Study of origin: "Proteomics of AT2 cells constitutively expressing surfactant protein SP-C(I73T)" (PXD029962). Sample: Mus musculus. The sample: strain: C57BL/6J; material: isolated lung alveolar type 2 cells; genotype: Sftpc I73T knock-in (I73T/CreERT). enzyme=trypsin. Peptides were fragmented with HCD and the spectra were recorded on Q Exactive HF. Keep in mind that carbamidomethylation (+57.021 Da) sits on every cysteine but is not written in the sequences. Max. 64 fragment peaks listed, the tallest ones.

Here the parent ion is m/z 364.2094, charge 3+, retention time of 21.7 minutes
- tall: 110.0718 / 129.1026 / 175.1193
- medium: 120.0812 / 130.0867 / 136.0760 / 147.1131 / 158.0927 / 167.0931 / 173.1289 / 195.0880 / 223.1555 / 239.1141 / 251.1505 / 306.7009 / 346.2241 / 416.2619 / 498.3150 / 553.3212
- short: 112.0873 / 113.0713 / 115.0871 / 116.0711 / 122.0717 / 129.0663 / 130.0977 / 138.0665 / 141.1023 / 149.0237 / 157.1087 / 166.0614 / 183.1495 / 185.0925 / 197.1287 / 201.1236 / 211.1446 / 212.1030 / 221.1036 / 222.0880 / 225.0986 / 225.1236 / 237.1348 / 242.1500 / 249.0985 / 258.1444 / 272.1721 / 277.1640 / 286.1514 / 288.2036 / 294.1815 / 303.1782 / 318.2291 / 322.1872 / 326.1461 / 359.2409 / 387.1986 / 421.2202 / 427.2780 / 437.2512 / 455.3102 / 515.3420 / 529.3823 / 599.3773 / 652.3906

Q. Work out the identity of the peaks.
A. 110.07 Imm-H | 175.12 y1 | 416.26 y3 | 553.32 y4 | 239.11 b2 | 158.09 y1-NH3 | 303.18 y2 | 437.25 internal HSLV | 277.16 y4²⁺ | 652.39 y5 | 421.22 b4-H2O | 157.11 y1-H2O | 286.15 y2-NH3 | 112.09 Imm-R-NH3 | 326.15 b3 | 221.10 b2-H2O

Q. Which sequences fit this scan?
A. THSLVHLQR (confident)

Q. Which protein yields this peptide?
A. Ciliary rootlet coiled-coil protein 2 (Crocc2, F6XLV1), residues 195 to 203.

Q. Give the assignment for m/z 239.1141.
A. That peak, m/z 239.1141, is b2: the first 2 residues (TH), charge 1+.

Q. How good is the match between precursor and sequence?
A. The error is +1.9 ppm, given a calculated m/z of 364.2087.